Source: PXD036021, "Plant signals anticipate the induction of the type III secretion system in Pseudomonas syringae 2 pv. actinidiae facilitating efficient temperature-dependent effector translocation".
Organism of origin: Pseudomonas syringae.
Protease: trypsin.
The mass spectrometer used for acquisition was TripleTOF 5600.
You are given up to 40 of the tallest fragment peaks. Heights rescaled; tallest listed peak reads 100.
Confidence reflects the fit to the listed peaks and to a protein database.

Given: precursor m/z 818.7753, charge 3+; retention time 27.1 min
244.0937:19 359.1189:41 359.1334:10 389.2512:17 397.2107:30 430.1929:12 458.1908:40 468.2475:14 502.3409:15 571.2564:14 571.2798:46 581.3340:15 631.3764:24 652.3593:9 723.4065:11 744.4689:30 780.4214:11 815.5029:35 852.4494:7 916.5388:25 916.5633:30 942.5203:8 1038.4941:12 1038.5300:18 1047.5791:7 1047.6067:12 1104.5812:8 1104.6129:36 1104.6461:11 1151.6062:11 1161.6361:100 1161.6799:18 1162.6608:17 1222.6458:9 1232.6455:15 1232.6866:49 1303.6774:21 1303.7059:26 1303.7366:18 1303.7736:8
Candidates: {"DQDVLPLADALAAGGMTALEITLR": 0.99}
PTMs: none; Monoisotopic mass: 2453.2836 Da; Bonds covered: 17 of 23; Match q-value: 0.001; Source protein: 2-dehydro-3-deoxy-phosphogluconate aldolase (YA0595_16690, A0AAW4E673); Neutral mass: 2453.304 Da
Interpreted peaks:
244.0937,b2
359.1189,b3
389.2512,y3
397.2107,internal-PLAD
430.1929,a4
458.1908,b4
468.2475,internal-PLADA
502.3409,y4
571.2798,b5
581.3340,internal-PLADAL
631.3764,y5
652.3593,y13(2+)
744.4689,y6
815.5029,y7
852.4494,b8
916.5388,y8
942.5203,y19(2+)
1038.4941,b10
1047.5791,y9
1104.6129,y10
1151.6062,b11
1161.6361,y11
1222.6458,b12
1232.6866,y12
1303.7059,y13